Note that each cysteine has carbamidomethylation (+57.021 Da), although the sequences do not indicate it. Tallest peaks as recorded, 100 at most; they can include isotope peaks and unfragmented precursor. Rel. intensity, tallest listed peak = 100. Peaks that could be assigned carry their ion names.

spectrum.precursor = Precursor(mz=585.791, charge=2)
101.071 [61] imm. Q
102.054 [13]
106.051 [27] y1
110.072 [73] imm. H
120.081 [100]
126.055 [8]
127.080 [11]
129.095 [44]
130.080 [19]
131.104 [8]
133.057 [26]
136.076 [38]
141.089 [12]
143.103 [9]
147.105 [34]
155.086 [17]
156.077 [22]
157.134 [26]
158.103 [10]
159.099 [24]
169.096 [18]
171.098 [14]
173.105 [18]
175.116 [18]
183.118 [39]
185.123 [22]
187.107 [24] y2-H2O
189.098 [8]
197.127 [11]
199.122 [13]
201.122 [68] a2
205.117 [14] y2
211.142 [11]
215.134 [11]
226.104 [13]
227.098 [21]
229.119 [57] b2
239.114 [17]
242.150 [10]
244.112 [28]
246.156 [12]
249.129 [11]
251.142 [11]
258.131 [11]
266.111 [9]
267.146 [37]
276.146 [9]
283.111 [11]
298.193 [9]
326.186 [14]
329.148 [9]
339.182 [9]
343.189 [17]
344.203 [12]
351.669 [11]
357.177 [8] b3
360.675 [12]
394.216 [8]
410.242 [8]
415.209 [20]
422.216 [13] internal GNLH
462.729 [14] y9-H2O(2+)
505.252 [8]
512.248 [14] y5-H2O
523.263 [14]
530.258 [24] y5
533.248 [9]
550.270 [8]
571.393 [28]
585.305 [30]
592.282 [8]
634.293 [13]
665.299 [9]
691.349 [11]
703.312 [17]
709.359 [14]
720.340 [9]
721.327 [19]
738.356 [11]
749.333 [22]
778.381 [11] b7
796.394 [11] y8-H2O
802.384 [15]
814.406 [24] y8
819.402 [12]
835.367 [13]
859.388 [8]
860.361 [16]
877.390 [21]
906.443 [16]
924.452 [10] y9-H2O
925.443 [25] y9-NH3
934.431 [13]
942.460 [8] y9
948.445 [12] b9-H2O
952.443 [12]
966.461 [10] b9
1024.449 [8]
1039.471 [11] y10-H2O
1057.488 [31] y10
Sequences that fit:
#1 LDQGNLHTSVS, probability 0.99
Calculated mass: 1169.5677 Da | Intensity explained: 30% | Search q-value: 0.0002 | Protein match: Cornulin (CRNN, Q9UBG3) | Taxon: Homo sapiens | Measured neutral mass: 1169.567 Da

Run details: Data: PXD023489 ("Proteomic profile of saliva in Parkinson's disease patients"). The sample originates from Homo sapiens. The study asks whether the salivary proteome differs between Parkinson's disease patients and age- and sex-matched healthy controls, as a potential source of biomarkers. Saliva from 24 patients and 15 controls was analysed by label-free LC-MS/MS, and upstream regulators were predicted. Sample details: material: saliva. Enzymatic digestion was performed using trypsin. The instrument in this experiment was Q Exactive.